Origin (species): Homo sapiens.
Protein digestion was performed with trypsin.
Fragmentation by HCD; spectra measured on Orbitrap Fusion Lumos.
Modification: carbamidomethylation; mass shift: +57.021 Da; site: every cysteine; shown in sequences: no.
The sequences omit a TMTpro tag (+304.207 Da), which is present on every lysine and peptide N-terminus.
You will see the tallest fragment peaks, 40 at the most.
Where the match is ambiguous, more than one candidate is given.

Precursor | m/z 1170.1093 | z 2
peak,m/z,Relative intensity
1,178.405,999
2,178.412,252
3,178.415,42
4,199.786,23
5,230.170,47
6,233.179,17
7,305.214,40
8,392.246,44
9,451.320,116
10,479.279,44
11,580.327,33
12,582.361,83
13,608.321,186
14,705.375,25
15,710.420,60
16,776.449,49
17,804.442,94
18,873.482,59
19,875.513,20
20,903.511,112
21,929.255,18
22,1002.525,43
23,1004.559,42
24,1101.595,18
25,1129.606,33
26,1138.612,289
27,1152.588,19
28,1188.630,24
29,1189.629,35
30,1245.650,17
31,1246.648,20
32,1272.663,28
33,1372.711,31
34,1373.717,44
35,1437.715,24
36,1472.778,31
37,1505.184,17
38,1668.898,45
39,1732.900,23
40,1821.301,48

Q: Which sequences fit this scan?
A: SSEPVVTM(+15.99)SVEYQMK
Estimated confidence: 0.99

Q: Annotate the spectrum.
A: 305.214 [tag ion] | 392.246 [b1+] | 451.320 [y1+] | 479.279 [b2+] | 580.327 [a3+] | 582.361 [y2+] | 608.321 [b3+] | 705.375 [b4+] | 710.420 [y3+] | 776.449 [a5+] | 804.442 [b5+] | 873.482 [y4+] | 875.513 [a6+] | 903.511 [b6+] | 1002.525 [y5+] | 1004.559 [b7+] | 1101.595 [y6+] | 1188.630 [y7+] | 1189.629 [y7+ 13C] | 1372.711 [y9-CH4SO+] | 1373.717 [y9-CH4SO+ 13C]

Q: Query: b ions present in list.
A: b1, b2, b3, b4, b5, b6 and b7.

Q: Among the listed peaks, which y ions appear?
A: y1, y2, y3, y4, y5, y6 and y7.

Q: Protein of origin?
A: Protein SON (SON, P18583), residues 259 to 273.

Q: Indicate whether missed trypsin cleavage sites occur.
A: The peptide contains none.